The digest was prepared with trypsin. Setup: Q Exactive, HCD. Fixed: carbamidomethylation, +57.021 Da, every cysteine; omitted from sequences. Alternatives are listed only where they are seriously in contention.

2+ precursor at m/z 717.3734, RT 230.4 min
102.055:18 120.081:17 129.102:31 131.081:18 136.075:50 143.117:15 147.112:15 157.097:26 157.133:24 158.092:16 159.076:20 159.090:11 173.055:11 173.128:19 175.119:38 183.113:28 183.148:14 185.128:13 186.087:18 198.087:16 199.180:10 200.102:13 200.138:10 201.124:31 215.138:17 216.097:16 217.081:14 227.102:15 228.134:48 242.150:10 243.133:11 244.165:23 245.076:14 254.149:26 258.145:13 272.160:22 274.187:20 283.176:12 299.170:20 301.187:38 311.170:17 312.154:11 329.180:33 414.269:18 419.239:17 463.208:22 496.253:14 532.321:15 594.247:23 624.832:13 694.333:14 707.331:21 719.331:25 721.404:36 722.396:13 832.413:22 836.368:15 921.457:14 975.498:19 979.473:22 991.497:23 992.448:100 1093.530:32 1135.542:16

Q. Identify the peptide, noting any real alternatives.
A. GVAINFLTNDDVR
Estimated confidence: almost certain, 99%
Other contenders: none close

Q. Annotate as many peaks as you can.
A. imm. F at 120.081 | a2 at 129.102 | b2 at 157.097 | y1-17 at 158.092 | y1 at 175.119 | a3 at 200.138 | b3 at 228.134 | y2 at 274.187 | AIN internal at 299.170 | LTN-18 internal at 311.170 | LTN internal at 329.180 | y6 at 719.331 | y7 at 832.413 | y8 at 979.473 | y9 at 1093.530

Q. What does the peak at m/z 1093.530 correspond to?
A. Peak at m/z 1093.530, assigned y9: the last 9 residues (NFLTNDDVR), charge 1+.

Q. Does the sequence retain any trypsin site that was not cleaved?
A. Missed cleavages: none.

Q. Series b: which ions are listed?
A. b2 and b3.